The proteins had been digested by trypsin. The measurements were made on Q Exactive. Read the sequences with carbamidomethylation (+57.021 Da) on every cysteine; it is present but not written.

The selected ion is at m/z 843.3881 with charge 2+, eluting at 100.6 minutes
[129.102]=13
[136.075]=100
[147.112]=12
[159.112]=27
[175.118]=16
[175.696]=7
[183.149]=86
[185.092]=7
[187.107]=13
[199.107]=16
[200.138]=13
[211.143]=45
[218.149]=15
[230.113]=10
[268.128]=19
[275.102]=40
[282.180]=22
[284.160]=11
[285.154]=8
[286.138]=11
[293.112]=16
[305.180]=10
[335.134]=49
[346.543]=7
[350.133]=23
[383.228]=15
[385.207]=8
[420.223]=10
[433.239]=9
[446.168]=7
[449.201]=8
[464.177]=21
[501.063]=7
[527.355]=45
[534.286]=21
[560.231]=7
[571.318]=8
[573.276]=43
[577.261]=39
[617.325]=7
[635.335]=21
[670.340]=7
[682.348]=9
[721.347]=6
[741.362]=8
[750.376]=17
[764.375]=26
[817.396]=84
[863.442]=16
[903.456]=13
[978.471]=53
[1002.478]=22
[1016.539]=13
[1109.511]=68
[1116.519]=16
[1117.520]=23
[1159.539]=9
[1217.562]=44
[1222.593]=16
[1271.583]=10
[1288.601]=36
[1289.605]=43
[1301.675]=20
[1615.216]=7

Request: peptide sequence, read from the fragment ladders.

Precursor m/z 843.3881 at 2+ works out to 1684.762 Da neutral mass.

The y-ion series, read from the C-terminus, with a start of 19.018 (water plus a proton):
y1 147.112: +128.094 = K
y2 218.149: +71.037 = A
y3 305.180: +87.031 = S
y 433.239: +128.059 = a gap that could be Q, or A + G
y 534.286: +101.047 = T
y 635.335: +101.049 = T
y 764.375: +129.040 = E
y 863.442: +99.067 = V
y 978.471: +115.029 = D
y 1109.511: +131.040 = M
y 1222.593: +113.082 = L/I
From the last y ion to the intact peptide (MH+): 463.18 = a gap, left open

Take a proton (1.007) as the start and read the b series from the N-terminus:
b2 293.112: +292.105 = a gap that could be E + Y
b3 350.133: +57.021 = G
b4 464.177: +114.044 = N
b5 577.261: +113.084 = L/I

These singly charged ions give only part of the sequence: <292.105>GNLMDVETT<128.059>SAK. L = Leu or Ile.

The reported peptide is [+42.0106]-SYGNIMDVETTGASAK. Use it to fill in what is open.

[+42.0106]-SY weighs 292.106, for the gap of 292.105.
GA weighs 128.059, for the gap of 128.059.
Peptide mass: 1684.761 Da (calculated).

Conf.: confident, 99%
Peak identities:
129.102 → y(1)-18
136.075 → imm Y
147.112 → y(1)
200.138 → y(2)-18
218.149 → y(2)
230.113 → internal TGA
275.102 → b(2)-18
285.154 → internal GNI
293.112 → b(2)
305.180 → y(3)
335.134 → internal YGN
350.133 → b(3)
433.239 → y(5)
446.168 → b(4)-18
464.177 → b(4)
534.286 → y(6)
560.231 → b(5)-17
577.261 → b(5)
617.325 → y(7)-18
635.335 → y(7)
764.375 → y(8)
863.442 → y(9)
978.471 → y(10)
1109.511 → y(11)
1222.593 → y(12)
Probably mixed in: SVPIATNGQPFPWDR, charge 2, m/z 842.93; its peaks: y(1) 175.118, b(2) 187.107, b(3) 284.160, y(4) 573.276, y(6) 817.396, y(8) 1002.478, y(9) 1116.519, y(10) 1217.562, y(11) 1288.601